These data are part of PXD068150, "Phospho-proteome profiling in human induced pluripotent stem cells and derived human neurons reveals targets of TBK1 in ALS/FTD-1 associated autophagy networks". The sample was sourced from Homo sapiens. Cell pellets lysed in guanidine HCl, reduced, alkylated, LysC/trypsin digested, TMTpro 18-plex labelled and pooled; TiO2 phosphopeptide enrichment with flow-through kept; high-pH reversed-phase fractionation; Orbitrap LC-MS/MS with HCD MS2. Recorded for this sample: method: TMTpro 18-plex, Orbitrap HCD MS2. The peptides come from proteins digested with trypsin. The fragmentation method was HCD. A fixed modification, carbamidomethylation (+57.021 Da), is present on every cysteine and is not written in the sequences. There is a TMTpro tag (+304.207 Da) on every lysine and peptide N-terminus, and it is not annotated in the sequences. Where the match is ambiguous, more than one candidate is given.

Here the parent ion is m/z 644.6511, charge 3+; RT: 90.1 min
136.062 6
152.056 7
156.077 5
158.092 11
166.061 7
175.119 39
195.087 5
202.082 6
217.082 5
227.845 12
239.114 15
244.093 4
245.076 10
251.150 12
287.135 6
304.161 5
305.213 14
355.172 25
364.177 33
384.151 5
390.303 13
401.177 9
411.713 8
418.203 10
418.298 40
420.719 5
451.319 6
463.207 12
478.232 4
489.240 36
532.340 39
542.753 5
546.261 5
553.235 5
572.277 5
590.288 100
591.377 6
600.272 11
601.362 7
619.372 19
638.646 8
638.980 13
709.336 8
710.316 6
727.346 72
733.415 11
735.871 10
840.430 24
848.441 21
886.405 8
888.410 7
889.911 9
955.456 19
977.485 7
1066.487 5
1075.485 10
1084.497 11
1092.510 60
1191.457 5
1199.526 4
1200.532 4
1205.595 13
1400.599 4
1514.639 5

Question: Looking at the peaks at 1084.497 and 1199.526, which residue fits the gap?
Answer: gap=115.029; residue=aspartate (D); residue mass=115.027

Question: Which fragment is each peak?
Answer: 175.119 (y1), 304.161 (y2), 418.203 (y3), 489.240 (y4), 590.288 (y5), 727.346 (y6), 364.177 (y6++), 840.430 (y7), 420.719 (y7++), 955.456 (y8), 478.232 (y8++), 1084.497 (y9), 542.753 (y9++), 1199.526 (y10), 600.272 (y10++), 1400.599 (y12), 1514.639 (y13), 418.298 (b1), 532.340 (b2), 619.372 (b3), 733.415 (b4), 848.441 (b5), 977.485 (b6), 1092.510 (b7), 1205.595 (b8), 158.092 (y1-NH3), 287.135 (y2-NH3), 401.177 (y3-NH3), 572.277 (y5-H2O), 709.336 (y6-H2O), 710.316 (y6-NH3), 355.172 (y6-H2O++), 411.713 (y7-H2O++), 1066.487 (y9-H2O), 601.362 (b3-H2O), 1075.485 (b7-NH3), 390.303 (a1), 591.377 (a3), 638.646 (precursor-H2O+++), 638.980 (precursor-NH3+++), 202.082 (NS internal), 217.082 (DE-CO internal), 239.114 (HT internal), 244.093 (NE internal), 245.076 (DE internal), 251.150 (IH internal), 305.213 (whole tag), 1200.532 (y10 M+1)

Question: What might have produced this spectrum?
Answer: LNSNDEDIHTANER, 0.99

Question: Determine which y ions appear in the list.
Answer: y1, y2, y3, y4, y5, y6, y7, y8, y9, y10, y12 and y13.

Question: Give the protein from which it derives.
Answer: Argininosuccinate lyase (ASL, P04424), residues 81 to 94.

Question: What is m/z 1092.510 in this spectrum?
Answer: Ion: b7. m/z: 1092.510. Corresponds to the first 7 residues (LNSNDED), charge 1+.